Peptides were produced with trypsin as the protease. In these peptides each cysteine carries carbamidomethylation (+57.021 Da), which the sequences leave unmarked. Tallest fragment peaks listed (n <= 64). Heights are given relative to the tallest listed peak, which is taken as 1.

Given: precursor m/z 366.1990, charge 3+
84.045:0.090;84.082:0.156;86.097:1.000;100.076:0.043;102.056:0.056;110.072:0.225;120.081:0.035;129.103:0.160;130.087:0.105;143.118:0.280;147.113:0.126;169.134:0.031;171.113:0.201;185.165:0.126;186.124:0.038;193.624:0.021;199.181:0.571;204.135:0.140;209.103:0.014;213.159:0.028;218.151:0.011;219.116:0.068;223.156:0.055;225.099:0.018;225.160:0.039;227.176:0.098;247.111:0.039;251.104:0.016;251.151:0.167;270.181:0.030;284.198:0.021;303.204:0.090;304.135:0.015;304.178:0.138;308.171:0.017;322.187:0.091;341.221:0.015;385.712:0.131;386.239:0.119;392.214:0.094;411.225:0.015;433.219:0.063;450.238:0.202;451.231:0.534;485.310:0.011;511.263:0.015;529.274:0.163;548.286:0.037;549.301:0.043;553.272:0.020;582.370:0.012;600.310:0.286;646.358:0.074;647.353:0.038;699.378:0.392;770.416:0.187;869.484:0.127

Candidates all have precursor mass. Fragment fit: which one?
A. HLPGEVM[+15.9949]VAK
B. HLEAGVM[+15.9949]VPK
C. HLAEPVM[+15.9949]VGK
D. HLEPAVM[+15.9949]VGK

C fits best. How many b and y ions does each candidate match? 3 for A, 4 for B, 11 for C and 8 for D.

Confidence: 99%
Annotation:
84.045 imm. E-18
84.082 imm. K-17
86.097 imm. L/I
102.056 imm. E
110.072 imm. H
129.103 y1-18
130.087 y1-17
147.113 y1
186.124 y2-18
204.135 y2
219.116 int(VM[+15.9949]-28)
223.156 a2
247.111 int(VM[+15.9949])
251.151 b2
303.204 y3
304.135 int(M[+15.9949]VG)
304.178 b3-18
322.187 b3
386.239 y4-64
411.225 int(LAEP)
433.219 b4-18
450.238 y4
451.231 b4
485.310 y5-64
548.286 b5
549.301 y5
646.358 y6
647.353 b6
Probably mixed in: LIVAVAHSSAK [z=3] - y2 218.151, b2 227.176, y4 392.214, y5 529.274, y6 600.310, y7 699.378, y8 770.416, y9 869.484